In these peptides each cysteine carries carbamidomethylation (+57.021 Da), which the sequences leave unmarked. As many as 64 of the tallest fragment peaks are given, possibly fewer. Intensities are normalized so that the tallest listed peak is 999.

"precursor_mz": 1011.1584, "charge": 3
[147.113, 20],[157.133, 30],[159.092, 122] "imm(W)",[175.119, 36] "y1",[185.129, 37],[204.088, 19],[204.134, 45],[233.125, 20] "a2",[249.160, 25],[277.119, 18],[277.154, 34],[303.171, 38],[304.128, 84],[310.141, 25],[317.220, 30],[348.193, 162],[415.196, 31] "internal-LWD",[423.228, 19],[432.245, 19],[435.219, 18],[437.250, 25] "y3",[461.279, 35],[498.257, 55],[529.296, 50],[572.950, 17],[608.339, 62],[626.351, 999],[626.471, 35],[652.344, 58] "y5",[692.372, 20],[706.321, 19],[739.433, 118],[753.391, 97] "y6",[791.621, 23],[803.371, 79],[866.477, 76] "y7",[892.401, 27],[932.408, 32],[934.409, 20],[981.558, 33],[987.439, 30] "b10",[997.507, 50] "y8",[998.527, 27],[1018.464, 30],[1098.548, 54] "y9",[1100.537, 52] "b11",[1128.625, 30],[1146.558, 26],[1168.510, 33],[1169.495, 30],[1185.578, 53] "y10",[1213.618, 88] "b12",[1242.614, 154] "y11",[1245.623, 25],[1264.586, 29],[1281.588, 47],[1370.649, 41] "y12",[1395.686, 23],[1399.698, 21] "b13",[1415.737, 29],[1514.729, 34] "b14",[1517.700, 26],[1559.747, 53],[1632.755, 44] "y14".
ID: PYHGIGSSSTLLWDFQGSTMLTSQYVR
Conf.: 99%
Alternatives: -
PTMs: none | Error: -0.4 ppm | From protein: LMAN2 protein (LMAN2, A6QP36)

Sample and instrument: Organism(s): Bos taurus. Digestion protease: trypsin. Instrument: Q Exactive HF (fragmentation by HCD).